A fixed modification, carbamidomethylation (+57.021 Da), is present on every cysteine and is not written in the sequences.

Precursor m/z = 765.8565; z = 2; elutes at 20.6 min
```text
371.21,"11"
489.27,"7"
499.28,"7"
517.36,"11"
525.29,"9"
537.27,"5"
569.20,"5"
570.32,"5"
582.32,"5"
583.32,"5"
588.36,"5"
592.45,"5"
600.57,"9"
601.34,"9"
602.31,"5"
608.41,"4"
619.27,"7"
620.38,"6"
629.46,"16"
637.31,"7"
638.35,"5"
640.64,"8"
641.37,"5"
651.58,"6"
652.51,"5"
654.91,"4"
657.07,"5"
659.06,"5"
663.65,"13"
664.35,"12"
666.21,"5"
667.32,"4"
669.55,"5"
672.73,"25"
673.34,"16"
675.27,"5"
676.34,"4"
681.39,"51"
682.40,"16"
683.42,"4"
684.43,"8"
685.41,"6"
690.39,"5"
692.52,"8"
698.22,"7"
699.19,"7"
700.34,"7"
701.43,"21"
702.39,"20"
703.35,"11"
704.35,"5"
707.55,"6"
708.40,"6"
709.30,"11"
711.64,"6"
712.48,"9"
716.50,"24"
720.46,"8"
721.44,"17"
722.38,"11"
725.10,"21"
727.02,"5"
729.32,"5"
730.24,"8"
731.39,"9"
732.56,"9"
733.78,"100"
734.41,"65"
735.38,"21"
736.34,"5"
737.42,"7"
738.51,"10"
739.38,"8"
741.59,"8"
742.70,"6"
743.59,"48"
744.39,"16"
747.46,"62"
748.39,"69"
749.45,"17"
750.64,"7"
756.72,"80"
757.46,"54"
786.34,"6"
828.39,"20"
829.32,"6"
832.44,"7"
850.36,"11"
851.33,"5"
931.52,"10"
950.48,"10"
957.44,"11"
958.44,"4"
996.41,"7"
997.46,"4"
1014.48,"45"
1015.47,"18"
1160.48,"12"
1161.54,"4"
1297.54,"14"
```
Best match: VSSGWGEM(ox)PNVHSK (confident, 99%)
Chemical formula: C65H99N19O22S; Calculated monoisotopic mass: 1529.6933 Da; Precursor error: +3.4 ppm; Matched intensity: 30%; Cleavages seen: 9 of 13
Fragment ions: 371.21 y(3), 489.27 a(5), 499.28 b(5)-H2O, 517.36 b(5), 629.46 y(11)(2+), 672.73 y(12)(2+), 681.39 y(6), 682.40 y(6) 13C, 716.50 y(13)(2+), 756.72 prec-H2O(2+), 828.39 y(7), 829.32 y(7) 13C, 832.44 b(8)-H2O, 850.36 b(8), 851.33 b(8) 13C, 957.44 y(8), 958.44 y(8) 13C, 996.41 y(9)-H2O, 1014.48 y(9), 1015.47 y(9) 13C, 1160.48 b(11), 1161.54 b(11) 13C, 1297.54 b(12)

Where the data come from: Experimental condition: run type: standard; material: synthetic tryptic peptide pool. Recorded with CID fragmentation (instrument: Orbitrap Fusion ETD). Fragments were measured at unit resolution, so match them within 0.5 m/z. Origin: chemical peptide synthesis.